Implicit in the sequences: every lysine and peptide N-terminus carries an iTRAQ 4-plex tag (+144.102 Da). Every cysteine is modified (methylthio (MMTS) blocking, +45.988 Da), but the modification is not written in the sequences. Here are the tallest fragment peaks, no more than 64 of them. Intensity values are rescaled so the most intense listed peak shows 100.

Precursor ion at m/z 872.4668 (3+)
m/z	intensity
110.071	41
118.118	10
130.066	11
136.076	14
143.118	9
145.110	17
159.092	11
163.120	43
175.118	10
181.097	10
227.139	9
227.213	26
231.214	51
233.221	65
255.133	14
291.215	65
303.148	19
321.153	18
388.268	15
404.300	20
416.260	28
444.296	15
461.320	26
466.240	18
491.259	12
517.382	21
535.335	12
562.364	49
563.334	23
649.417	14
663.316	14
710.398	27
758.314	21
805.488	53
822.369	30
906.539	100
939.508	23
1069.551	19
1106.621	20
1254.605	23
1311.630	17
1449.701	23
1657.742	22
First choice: GTIFFTQEGEGPTTVTGSVTGLK, 99%
PTMs: only the fixed ones
Molecular formula: C111[13C]6H187N27[15N]2O38
Calculated monoisotopic mass: 2614.3734 Da
Precursor mass error: +2.0 ppm
Intensity explained: 47%
Bond coverage: 12 of 22
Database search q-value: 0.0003
Observed mass: 2614.379 Da
Order not fixed by the main ion series: G1-I3, T6-Q7, E8-E10, P12-V15, G17-V19
Fragment matches:
110.071	41	?
118.118	10	?
130.066	11	?
136.076	14	?
143.118	9	?
145.110	17	whole tag
159.092	11	?
163.120	43	?
175.118	10	?
181.097	10	?
227.139	9	?
227.213	26	?
231.214	51	?
233.221	65	?
255.133	14	?
291.215	65	y1+
303.148	19	?
321.153	18	?
388.268	15	a3+
404.300	20	y2+
416.260	28	b3+
444.296	15	y3-NH3+
461.320	26	y3+
466.240	18	?
491.259	12	?
517.382	21	?
535.335	12	a4+
562.364	49	y4+
563.334	23	b4+
649.417	14	?
663.316	14	?
710.398	27	b5+
758.314	21	?
805.488	53	y7+
822.369	30	?
906.539	100	y8+
939.508	23	b7+
1069.551	19	?
1106.621	20	?
1254.605	23	b10+
1311.630	17	b11+
1449.701	23	?
1657.742	22	?

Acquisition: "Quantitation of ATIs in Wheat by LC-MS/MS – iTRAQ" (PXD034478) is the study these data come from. The study covers Triticum aestivum and Triticum turgidum subsp. durum. Amylase/trypsin inhibitors (ATIs) were silenced in common wheat (Bobwhite, by RNAi) and durum wheat (Svevo, by CRISPR-Cas9 editing), and controls and silenced lines were compared by several LC-MS/MS quantitation approaches. In this iTRAQ dataset each durum or common wheat repetition combined the control cultivar (two channels) and one silenced line (two channels) in a 4-plex, fractionated into 12 high-pH fractions. Protease used: trypsin. The instrument in this experiment was Q Exactive HF.